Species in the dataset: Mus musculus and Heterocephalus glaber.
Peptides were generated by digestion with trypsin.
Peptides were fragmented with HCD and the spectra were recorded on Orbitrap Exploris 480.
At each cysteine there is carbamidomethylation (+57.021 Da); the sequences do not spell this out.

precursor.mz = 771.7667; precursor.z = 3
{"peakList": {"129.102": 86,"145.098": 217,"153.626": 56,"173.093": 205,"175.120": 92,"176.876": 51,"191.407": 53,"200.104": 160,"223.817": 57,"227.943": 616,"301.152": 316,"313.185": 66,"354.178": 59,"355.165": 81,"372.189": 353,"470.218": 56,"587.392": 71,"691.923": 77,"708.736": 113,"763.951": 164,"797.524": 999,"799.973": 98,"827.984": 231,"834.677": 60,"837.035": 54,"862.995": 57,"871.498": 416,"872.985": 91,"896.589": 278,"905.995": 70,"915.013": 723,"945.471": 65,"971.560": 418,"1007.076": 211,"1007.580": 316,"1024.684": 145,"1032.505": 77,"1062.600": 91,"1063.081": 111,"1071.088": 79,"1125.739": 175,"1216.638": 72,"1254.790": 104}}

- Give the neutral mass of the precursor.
  In daltons, 2312.278, from (m/z − 1.00728) × 3.

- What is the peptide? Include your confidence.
  * TAQALSSGAGSQETKVPISLVLR | 99%

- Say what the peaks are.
  175.120 y1; 587.392 y5; 797.524 y7; 896.589 y8; 1024.684 y9; 1125.739 y10; 1254.790 y11; 691.923 y12++; 763.951 y14++; 827.984 y16++; 871.498 y17++; 915.013 y18++; 971.560 y19++; 1007.076 y20++; 173.093 b2; 301.152 b3; 372.189 b4; 862.995 y17-NH3++; 905.995 y18-H2O++; 1062.600 y21-NH3++; 354.178 b4-H2O; 355.165 b4-NH3; 145.098 a2; 200.104 internal AQ; 1007.580 y20++ isotope

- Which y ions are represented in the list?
  y1, y5, y7, y8, y9, y10, y11, y12, y14, y16, y17, y18, y19 and y20.

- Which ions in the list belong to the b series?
  b2, b3 and b4.

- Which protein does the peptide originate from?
  Serine/threonine-protein kinase OSR1 (Oxsr1, G5C5P7, Heterocephalus glaber), residues 417 to 439.